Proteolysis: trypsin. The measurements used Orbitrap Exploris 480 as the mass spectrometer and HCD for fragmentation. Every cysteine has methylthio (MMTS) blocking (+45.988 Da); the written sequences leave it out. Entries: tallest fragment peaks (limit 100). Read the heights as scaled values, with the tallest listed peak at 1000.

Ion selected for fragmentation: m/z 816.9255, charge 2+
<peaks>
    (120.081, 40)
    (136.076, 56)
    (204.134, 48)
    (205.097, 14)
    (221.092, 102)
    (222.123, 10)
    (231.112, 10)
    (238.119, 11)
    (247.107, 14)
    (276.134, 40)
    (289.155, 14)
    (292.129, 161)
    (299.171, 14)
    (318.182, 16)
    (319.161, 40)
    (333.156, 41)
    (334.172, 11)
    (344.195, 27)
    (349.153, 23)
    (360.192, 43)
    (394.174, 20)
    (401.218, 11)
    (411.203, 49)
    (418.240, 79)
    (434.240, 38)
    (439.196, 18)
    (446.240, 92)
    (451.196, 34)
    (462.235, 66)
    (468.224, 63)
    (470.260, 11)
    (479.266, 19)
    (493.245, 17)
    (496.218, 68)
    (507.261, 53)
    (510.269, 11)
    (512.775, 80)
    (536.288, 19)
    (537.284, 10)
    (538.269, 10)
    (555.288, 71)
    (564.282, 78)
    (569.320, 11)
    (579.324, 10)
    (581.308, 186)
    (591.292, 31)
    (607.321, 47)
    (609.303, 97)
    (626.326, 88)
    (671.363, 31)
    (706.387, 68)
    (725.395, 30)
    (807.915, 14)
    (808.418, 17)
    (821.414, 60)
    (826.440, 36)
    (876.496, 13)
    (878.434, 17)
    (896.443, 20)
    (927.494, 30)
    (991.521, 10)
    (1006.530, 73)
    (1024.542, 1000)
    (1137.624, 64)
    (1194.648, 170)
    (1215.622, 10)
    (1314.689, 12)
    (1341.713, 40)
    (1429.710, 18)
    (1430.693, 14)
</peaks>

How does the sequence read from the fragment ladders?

The precursor at m/z 816.9255 with charge 2+ has a neutral mass of 1631.836 Da.

For the y series, read from the C-terminus and start from water plus a proton (19.018):
y2 204.134: +185.116 = a gap that fits G + K (order open)
y3 319.161: +115.027 = D
y5 555.288: +236.127 = a gap that fits H + V (order open)
y6 626.326: +71.038 = A
y7 725.395: +99.069 = V
y8 826.440: +101.045 = T
y9 927.494: +101.054 = T
y10 1024.542: +97.048 = P
y11 1137.624: +113.082 = L/I
y12 1194.648: +57.024 = G
y13 1341.713: +147.065 = F
The last y ion falls 291.13 short of MH+, which corresponds to a gap that fits Q + Y (order open)

Beginning at a proton (1.007), read the b ions from the N-terminus:
b2 221.092: +220.085 = a gap that fits G + Y (order open)
b3 292.129: +71.037 = A
b4 439.196: +147.067 = F
b5 496.218: +57.022 = G
b6 609.303: +113.085 = L/I
b 1215.622: +606.319 = a stretch that the mass alone does not identify
b 1314.689: +99.067 = V
b 1429.710: +115.021 = D
Last b ion to MH+ minus water: 185.12 = a gap that fits G + K (order open)

b 1215.622 plus y 555.288 differs from the neutral mass plus two protons by 137.06 = H

Putting the steps together: <gap 220.085>AFGLPTTVAHVD<gap 185.116>. This is not a full sequence. Read L as L or I.

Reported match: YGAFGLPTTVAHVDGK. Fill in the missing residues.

220.085 Da is YG, whose residues add up to 220.085.
185.116 Da is GK, whose residues add up to 185.116.
Calculated mass 1631.831 Da; observed 1631.836 Da.

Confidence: firm
Peaks accounted for: 204.134 y2+ +GK, 319.161 y3+ +D, 555.288 y5+ +HV, 626.326 y6+ +A, 725.395 y7+ +V, 826.440 y8+ +T, 927.494 y9+ +T, 1024.542 y10+ +P, 512.775 y10++, 1137.624 y11+ +L, 569.320 y11++, 1194.648 y12+ +G, 1341.713 y13+ +F, 671.363 y13++, 221.092 b2+ +YG, 292.129 b3+ +A, 439.196 b4+ +F, 496.218 b5+ +G, 609.303 b6+ +L, 1215.622 b12+, 1314.689 b13+ +V, 1429.710 b14+ +D, 1006.530 y10-H2O+, 591.292 b6-H2O+, 411.203 a4+, 468.224 a5+, 581.308 a6+, 807.915 precursor-H2O++, 205.097 int FG, 276.134 int GAF, 318.182 int FGL, 333.156 int GAFG, 470.260 int PTTVA, 607.321 int PTTVAH, 120.081 immonium F, 136.076 immonium Y, 808.418 precursor-H2O++ isotope